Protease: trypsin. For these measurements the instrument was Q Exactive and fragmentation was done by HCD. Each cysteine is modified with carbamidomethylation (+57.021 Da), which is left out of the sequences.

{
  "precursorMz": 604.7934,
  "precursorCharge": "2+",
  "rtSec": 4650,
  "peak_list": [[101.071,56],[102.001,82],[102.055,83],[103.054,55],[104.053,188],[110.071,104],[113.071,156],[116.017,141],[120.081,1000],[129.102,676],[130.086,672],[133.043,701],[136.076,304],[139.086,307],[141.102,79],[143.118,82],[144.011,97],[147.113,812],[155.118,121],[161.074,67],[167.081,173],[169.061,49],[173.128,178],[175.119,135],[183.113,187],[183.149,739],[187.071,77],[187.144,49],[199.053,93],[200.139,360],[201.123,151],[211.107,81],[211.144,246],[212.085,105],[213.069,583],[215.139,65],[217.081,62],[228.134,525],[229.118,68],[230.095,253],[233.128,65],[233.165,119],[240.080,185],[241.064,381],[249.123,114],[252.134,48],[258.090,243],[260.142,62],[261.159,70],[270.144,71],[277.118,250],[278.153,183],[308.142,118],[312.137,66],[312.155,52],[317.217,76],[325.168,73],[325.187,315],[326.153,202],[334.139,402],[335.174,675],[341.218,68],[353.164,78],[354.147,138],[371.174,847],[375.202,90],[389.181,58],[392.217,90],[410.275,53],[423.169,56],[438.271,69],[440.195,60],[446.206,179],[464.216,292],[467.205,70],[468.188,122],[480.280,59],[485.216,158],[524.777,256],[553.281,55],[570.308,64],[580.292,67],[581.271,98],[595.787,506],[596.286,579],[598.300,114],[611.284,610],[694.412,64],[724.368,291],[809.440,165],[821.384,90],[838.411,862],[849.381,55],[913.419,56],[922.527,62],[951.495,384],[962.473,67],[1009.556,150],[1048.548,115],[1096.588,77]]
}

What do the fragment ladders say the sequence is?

The neutral mass of the precursor (m/z 604.7934, 2+) is 1207.572 Da.

For the y series, read from the C-terminus and start from water plus a proton (19.018):
y1 147.113: +128.095 = K
y2 278.153: +131.040 = M
y3 335.174: +57.021 = G
y4 464.216: +129.042 = E
y5 611.284: +147.068 = F
y6 724.368: +113.084 = L/I
y7 838.411: +114.043 = N
y8 951.495: +113.084 = L/I
y9 1048.548: +97.053 = P
The gap from the last y ion to the whole peptide (MH+) is 160.03, which corresponds to C(+57.02)

b ions, from the N-terminus, starting at a proton (1.007):
b2 258.090: +257.083 = a gap consistent with C(+57.02) + P, or E + Q
b3 371.174: +113.084 = L/I
b4 485.216: +114.042 = N
b5 598.300: +113.084 = L/I

For the matched peptide, CPINIFEGMK, the calculated mass is 1207.573 Da. The steps do not tell L from I, so the letters chosen there are not shown by the ladders.

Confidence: 0.99
Peak assignments:
147.113  y(1)
278.153  y(2)
335.174  y(3)
464.216  y(4)
611.284  y(5)
724.368  y(6)
838.411  y(7)
951.495  y(8)
1048.548  y(9)
524.777  y(9)++
258.090  b(2)
371.174  b(3)
485.216  b(4)
598.300  b(5)
129.102  y(1)-H2O
130.086  y(1)-NH3
260.142  y(2)-H2O
446.206  y(4)-H2O
821.384  y(7)-NH3
240.080  b(2)-H2O
353.164  b(3)-H2O
467.205  b(4)-H2O
468.188  b(4)-NH3
580.292  b(5)-H2O
581.271  b(5)-NH3
913.419  b(8)-H2O
133.043  a(1)
230.095  a(2)
570.308  a(5)
595.787  precursor-H2O++
169.061  EG-H2O internal
183.149  PI-CO internal
187.071  EG internal
200.139  IN-CO internal
211.144  PI internal
228.134  IN internal
233.165  IF-CO internal
249.123  FE-CO internal
261.159  IF internal
277.118  FE internal
325.187  PIN internal
334.139  FEG internal
341.218  INI internal
375.202  NIF internal
438.271  PINI internal
102.055  imm E
104.053  imm M
120.081  imm F
596.286  precursor-H2O++ 13C